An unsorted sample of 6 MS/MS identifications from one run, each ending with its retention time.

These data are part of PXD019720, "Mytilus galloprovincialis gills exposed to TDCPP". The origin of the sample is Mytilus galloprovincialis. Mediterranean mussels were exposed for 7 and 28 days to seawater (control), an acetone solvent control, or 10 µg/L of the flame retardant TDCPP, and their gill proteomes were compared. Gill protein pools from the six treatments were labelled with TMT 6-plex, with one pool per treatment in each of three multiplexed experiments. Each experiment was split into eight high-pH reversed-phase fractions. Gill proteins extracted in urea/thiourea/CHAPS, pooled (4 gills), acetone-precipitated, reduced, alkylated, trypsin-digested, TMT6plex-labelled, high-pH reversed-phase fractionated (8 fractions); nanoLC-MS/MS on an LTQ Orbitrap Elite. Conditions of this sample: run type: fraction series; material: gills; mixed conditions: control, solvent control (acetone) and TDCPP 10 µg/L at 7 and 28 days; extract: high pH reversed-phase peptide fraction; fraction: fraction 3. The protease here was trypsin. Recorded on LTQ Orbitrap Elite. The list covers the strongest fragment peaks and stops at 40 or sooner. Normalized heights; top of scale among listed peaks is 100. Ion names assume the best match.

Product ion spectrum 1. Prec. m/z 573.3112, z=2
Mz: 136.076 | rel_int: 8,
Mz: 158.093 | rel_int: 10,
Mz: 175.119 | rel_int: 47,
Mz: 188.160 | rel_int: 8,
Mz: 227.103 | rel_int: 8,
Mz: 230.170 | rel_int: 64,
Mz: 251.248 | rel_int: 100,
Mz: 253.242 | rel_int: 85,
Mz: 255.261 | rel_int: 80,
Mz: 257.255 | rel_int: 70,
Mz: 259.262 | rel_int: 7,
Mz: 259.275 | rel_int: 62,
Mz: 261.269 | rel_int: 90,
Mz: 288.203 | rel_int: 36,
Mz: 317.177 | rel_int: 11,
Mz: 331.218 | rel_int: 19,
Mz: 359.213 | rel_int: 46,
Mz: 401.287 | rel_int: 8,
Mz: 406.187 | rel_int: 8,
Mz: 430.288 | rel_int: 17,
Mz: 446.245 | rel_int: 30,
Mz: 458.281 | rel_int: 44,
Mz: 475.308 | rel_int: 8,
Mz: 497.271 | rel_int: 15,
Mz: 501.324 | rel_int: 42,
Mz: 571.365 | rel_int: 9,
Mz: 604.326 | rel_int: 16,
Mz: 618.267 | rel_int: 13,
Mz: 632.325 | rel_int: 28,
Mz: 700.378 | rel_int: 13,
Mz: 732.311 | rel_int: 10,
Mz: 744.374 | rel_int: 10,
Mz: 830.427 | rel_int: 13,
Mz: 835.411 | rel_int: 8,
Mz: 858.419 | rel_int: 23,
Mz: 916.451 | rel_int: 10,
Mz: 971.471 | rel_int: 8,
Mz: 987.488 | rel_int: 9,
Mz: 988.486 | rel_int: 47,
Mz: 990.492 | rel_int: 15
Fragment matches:
mz,ion
175.119,y1
288.203,y2
700.378,y5
446.245,b2
632.325,b3
858.419,b5
158.093,y1-NH3
497.271,y4-NH3
604.326,a3
830.427,a5
230.170,intact tag
Rank 1: [+229.1629]-SEWPELR
Estimated confidence: 0.95
RT (min): 106.9

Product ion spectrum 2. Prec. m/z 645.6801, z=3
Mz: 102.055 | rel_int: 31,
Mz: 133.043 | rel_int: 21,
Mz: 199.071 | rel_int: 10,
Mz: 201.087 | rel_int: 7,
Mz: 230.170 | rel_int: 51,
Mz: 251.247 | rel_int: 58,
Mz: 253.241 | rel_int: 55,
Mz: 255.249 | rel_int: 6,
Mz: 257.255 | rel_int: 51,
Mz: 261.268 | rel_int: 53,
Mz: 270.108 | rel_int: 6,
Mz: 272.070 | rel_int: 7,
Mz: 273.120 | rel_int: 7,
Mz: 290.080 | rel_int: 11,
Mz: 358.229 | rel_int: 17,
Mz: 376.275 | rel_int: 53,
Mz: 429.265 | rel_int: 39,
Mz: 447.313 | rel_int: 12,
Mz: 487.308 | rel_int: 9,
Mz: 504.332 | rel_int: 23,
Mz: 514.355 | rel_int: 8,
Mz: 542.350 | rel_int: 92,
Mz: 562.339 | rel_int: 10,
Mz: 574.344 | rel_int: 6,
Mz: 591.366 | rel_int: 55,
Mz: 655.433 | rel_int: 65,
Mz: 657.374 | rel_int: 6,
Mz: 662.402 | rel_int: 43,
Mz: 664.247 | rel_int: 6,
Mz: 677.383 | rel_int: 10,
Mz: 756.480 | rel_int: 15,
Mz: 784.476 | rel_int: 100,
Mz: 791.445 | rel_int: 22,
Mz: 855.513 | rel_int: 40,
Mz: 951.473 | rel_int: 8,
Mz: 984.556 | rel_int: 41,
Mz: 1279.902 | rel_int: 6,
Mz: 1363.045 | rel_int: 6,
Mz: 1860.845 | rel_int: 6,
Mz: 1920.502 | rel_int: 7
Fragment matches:
mz,ion
376.275,y1
504.332,y2
591.366,y3
662.402,y4
791.445,y5
951.473,y6
358.229,b1
429.265,b2
542.350,b3
655.433,b4
784.476,b5
855.513,b6
984.556,b7
487.308,y2-NH3
574.344,y3-NH3
514.355,a3
756.480,a5
201.087,EA internal
272.070,EC[+57.0215]-H2O internal
290.080,EC[+57.0215] internal
102.055,imm E
133.043,imm C(cam)
230.170,intact tag
Rank 1: [+229.1629]-QALLEAEC[+57.0215]EASQK[+229.1629]
Estimated confidence: 0.99
RT (min): 121.2

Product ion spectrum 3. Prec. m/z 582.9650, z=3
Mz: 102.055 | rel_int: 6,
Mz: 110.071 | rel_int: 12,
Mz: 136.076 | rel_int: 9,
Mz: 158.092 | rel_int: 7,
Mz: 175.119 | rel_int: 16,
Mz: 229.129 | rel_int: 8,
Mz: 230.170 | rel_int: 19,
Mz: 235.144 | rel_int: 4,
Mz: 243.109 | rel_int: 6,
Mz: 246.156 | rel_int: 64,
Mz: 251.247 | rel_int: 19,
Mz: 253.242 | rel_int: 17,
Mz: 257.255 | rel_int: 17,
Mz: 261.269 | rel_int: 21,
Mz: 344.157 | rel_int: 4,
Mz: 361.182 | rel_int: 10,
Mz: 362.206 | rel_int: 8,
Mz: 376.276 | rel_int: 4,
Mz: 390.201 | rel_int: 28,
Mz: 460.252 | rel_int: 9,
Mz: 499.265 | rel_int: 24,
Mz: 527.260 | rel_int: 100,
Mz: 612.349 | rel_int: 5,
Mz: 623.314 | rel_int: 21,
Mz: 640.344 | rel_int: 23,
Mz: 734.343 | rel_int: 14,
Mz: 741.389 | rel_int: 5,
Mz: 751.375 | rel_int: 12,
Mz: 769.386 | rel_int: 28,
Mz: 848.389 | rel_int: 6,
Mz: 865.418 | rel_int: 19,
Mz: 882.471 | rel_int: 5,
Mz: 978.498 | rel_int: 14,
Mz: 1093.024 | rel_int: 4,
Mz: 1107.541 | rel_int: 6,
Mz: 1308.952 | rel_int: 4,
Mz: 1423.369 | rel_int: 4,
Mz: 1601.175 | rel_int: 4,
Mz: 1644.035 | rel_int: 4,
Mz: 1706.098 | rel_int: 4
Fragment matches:
mz,ion
175.119,y1
246.156,y2
361.182,y3
460.252,y4
623.314,y5
751.375,y6
865.418,y7
978.498,y8
1107.541,y9
390.201,b1
527.260,b2
640.344,b3
769.386,b4
882.471,b5
158.092,y1-NH3
229.129,y2-NH3
344.157,y3-NH3
734.343,y6-NH3
848.389,y7-NH3
362.206,a1
499.265,a2
612.349,a3
741.389,a4
243.109,NQ internal
102.055,imm E
110.071,imm H
136.076,imm Y
230.170,intact tag
Rank 1: [+229.1629]-C[+57.0215]HLELNQYVDAR
Estimated confidence: 0.99
RT (min): 95.4

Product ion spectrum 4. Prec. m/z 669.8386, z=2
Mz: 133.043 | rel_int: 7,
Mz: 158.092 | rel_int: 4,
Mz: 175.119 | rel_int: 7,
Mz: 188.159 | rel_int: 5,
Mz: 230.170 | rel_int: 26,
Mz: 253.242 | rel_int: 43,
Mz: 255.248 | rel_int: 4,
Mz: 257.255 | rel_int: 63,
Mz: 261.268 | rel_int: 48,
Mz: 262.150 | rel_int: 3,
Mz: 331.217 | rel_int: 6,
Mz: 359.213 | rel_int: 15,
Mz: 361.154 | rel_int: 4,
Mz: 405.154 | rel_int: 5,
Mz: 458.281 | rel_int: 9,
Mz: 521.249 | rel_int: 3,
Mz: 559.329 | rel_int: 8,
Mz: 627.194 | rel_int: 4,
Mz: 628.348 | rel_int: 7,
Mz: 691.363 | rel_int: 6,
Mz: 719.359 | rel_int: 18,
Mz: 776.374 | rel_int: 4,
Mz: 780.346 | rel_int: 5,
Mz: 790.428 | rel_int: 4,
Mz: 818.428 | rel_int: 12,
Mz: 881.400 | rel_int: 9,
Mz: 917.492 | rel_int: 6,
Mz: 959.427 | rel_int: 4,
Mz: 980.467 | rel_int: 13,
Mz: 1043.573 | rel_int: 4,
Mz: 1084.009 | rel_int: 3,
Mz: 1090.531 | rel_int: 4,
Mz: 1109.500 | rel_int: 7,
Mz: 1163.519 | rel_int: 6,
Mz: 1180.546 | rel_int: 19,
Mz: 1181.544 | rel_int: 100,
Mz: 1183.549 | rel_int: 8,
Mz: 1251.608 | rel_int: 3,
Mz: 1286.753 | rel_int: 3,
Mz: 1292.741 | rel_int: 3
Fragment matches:
mz,ion
175.119,y1
262.150,y2
521.249,y4
780.346,y6
881.400,y7
980.467,y8
359.213,b1
458.281,b2
559.329,b3
719.359,b4
818.428,b5
917.492,b6
158.092,y1-NH3
405.154,y3-NH3
331.217,a1
691.363,a4
790.428,a5
361.154,VTC[+57.0215] internal
133.043,imm C(cam)
230.170,intact tag
Rank 1: [+229.1629]-EVTC[+57.0215]VVC[+57.0215]SR
Estimated confidence: 0.99
RT (min): 71.7

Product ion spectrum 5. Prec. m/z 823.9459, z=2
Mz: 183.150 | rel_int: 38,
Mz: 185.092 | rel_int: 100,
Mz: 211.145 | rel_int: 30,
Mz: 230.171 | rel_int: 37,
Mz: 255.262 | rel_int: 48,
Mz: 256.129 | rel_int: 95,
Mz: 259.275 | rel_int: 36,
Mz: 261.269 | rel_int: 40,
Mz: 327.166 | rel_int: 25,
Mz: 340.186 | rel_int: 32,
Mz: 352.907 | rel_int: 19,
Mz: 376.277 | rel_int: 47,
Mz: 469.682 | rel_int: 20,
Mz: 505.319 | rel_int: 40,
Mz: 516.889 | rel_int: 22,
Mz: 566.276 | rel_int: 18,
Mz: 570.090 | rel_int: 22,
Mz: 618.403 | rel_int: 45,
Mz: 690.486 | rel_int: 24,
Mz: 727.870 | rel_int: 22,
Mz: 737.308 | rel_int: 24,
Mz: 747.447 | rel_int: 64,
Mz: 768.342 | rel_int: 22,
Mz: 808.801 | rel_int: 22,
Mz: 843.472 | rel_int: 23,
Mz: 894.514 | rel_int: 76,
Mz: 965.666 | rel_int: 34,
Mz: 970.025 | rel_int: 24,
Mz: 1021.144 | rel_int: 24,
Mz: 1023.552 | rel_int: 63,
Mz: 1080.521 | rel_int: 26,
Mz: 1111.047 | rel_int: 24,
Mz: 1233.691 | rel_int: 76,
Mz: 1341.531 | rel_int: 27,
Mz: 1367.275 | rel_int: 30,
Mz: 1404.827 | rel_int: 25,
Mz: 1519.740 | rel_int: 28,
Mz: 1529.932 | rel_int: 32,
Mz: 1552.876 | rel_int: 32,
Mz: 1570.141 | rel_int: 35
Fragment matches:
mz,ion
376.277,y1
505.319,y2
618.403,y3
747.447,y4
894.514,y5
1023.552,y6
1233.691,y8
185.092,b2
256.129,b3
327.166,b4
183.150,PI-CO internal
211.145,PI internal
340.186,PIE internal
230.171,intact tag
Rank 1: [+42.0106]-AAAASPIEFELEK[+229.1629]
Estimated confidence: 0.99
RT (min): 183.8

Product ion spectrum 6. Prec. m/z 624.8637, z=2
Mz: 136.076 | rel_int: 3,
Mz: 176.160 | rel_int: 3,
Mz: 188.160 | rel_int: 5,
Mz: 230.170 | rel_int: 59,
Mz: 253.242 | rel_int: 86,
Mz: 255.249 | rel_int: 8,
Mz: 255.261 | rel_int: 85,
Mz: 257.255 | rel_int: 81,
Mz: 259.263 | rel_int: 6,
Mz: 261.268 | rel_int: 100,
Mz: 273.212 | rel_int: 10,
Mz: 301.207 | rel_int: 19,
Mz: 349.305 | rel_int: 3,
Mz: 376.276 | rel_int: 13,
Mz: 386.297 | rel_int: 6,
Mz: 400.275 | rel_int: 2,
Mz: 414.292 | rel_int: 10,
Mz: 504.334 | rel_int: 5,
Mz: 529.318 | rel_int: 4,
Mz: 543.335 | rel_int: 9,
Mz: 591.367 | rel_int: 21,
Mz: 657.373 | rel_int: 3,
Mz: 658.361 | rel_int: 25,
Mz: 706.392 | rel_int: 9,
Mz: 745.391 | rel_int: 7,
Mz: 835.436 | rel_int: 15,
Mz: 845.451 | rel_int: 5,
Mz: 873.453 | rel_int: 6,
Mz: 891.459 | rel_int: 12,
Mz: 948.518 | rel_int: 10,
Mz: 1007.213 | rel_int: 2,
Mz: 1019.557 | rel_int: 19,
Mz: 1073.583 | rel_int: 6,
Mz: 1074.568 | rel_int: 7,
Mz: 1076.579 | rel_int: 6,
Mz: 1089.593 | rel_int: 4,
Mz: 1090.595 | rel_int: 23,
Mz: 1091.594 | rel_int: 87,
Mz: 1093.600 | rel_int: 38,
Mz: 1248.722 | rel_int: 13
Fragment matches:
mz,ion
376.276,y1
504.334,y2
591.367,y3
706.392,y4
835.436,y5
948.518,y6
301.207,b1
414.292,b2
543.335,b3
658.361,b4
745.391,b5
873.453,b6
273.212,a1
386.297,a2
1248.722,prec
230.170,intact tag
Rank 1: [+229.1629]-ALEDSQK[+229.1629]
Estimated confidence: 0.99
RT (min): 60.0